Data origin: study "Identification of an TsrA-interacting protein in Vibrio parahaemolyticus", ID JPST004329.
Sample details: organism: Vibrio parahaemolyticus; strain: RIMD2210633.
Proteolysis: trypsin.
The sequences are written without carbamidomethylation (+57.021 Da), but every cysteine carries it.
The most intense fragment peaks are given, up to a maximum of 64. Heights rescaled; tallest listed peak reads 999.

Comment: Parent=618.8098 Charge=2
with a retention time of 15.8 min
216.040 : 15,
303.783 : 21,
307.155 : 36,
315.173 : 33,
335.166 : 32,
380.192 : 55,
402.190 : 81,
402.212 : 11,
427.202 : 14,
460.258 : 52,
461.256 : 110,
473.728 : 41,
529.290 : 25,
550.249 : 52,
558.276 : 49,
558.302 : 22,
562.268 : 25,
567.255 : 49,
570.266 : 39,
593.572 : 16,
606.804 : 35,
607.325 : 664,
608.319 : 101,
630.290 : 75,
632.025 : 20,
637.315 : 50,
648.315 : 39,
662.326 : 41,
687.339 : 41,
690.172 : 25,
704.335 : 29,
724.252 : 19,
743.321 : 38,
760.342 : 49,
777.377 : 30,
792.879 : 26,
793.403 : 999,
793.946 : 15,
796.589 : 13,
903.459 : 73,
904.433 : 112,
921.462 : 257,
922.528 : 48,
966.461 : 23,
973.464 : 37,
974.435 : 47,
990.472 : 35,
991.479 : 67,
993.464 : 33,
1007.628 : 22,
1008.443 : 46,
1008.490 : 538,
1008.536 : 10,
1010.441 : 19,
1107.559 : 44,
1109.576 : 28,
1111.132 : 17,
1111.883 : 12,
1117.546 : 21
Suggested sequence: EVSQWFLDGR 0.99
Mods: none
Elemental formula: C56H81N15O17
Calculated mass: 1235.5935 Da
Precursor error: +9.3 ppm
Intensity explained: 65%
Order taken from the database: L7-R10
Annotation: y4 = 460.258; y5 = 607.325; y6 = 793.403; y7 = 921.462; y8 = 1008.490; y9 = 1107.559; b5 = 630.290; y7-H2O = 903.459; y7-NH3 = 904.433; y8-H2O = 990.472; y8-NH3 = 991.479; b6-NH3 = 760.342; WFLD internal = 562.268